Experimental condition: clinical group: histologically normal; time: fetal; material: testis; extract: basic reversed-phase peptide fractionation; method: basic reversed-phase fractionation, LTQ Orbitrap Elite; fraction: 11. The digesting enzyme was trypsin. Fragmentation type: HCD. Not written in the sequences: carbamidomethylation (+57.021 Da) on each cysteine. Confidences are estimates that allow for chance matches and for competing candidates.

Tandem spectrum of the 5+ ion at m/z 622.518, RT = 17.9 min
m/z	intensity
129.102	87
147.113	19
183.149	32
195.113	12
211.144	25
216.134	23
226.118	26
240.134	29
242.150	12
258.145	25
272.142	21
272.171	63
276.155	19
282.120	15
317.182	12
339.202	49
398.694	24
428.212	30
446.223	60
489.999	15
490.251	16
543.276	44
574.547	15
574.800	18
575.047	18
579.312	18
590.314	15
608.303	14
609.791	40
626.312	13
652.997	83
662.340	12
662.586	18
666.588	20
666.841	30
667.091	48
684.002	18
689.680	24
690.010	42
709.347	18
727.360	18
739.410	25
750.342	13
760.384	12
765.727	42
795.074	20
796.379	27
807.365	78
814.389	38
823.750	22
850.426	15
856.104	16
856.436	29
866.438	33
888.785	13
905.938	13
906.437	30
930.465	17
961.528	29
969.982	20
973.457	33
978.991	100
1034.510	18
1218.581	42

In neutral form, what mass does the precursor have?
From (m/z − 1.00728) × 5 we get 3107.554 Da.

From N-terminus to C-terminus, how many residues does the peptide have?
Peptide length = 28 residues.

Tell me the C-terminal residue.
Residue: lysine (K).

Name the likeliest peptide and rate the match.
#1 TSKEPPSSPLQPQKEQKPNTVGCGKEEK [0.99]

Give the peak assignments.
147.113 y1, 276.155 y2, 590.314 y5, 750.342 y6, 807.365 y7, 906.437 y8, 1218.581 y11, 609.791 y11++, 866.438 y15++, 930.465 y16++, 978.991 y17++, 652.997 y17+++, 765.727 y20+++, 823.750 y22+++, 856.104 y23+++, 317.182 b3, 446.223 b4, 543.276 b5, 272.142 b5++, 727.360 b7, 814.389 b8, 129.102 y1-H2O, 258.145 y2-H2O, 969.982 y17-H2O++, 1034.510 y18-NH3++, 428.212 b4-H2O, 709.347 b7-H2O, 796.379 b8-H2O, 398.694 b8-H2O++, 183.149 int(PL-CO), 195.113 int(PP), 211.144 int(PL), 216.134 int(SK), 226.118 int(QP), 242.150 int(LQ), 339.202 int(PLQ), 579.312 int(PPSSPL), 739.410 int(PQKEQK), 856.436 y23+++ iso1

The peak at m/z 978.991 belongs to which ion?
Identity of m/z 978.991: y17++ - the last 17 residues (PQKEQKPNTVGCGKEEK), charge 2+.

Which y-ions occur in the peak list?
y1, y2, y5, y6, y7, y8, y11, y15, y16, y17, y20, y22 and y23.

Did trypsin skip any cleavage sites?
3 skipped, after K3, K14 and K25.

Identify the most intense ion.
mz=978.991; ion=y17++; description=the last 17 residues (PQKEQKPNTVGCGKEEK), charge 2+